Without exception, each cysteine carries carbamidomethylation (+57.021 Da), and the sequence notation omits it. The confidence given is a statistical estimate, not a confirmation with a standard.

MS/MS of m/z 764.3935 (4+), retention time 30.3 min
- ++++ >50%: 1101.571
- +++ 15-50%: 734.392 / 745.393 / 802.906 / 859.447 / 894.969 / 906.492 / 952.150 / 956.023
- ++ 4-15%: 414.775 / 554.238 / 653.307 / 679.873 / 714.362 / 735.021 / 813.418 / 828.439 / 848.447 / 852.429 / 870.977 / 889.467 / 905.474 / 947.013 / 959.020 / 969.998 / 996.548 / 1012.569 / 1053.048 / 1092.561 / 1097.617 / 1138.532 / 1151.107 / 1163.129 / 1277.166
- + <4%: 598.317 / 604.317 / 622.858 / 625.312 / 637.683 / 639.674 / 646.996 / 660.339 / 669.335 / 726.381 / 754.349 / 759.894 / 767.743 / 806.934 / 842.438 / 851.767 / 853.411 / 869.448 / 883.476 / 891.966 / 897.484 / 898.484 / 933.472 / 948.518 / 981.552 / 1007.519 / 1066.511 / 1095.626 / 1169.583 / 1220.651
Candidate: SIGMIDHVPGMKALDMNTAEDAIVRLTR [99%]
Chemical formula: C129H220N38O41S3
Monoisotopic mass: 3053.5460 Da
Error: -0.4 ppm
Cleavages seen: 15 of 27
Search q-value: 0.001
Protein: Thiamine thiazole synthase, chloroplastic (THI1, Q38814)
Residues: 247-274
Organism: Arabidopsis thaliana
Precursor neutral mass: 3053.545 Da
Order not fixed by the main ion series: S1-I2, G3-M4, G10-M11, T18-D21, A22-R28
Fragment assignments: {"y7²⁺": 414.775, "y11²⁺": 622.858, "y12²⁺": 679.873, "y13²⁺": 745.393, "y14²⁺": 802.906, "y15²⁺": 859.447, "y16²⁺": 894.969, "y17²⁺": 959.020, "y17³⁺": 639.674, "y19²⁺": 1053.048, "y20²⁺": 1101.571, "y21²⁺": 1151.107, "y21³⁺": 767.743, "y22³⁺": 813.418, "y23²⁺": 1277.166, "y23³⁺": 851.767, "y24³⁺": 889.467, "y26³⁺": 952.150, "y26⁴⁺": 714.362, "b7": 754.349, "b8": 853.411, "b11": 1138.532, "b13²⁺": 669.335, "y20-H2O²⁺": 1092.561, "b12-NH3²⁺": 625.312, "b13-H2O²⁺": 660.339, "precursor-H2O⁴⁺": 759.894}

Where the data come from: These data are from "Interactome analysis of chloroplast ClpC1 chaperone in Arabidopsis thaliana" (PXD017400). Sample: Arabidopsis thaliana. enzyme=trypsin. Recorded on Q Exactive.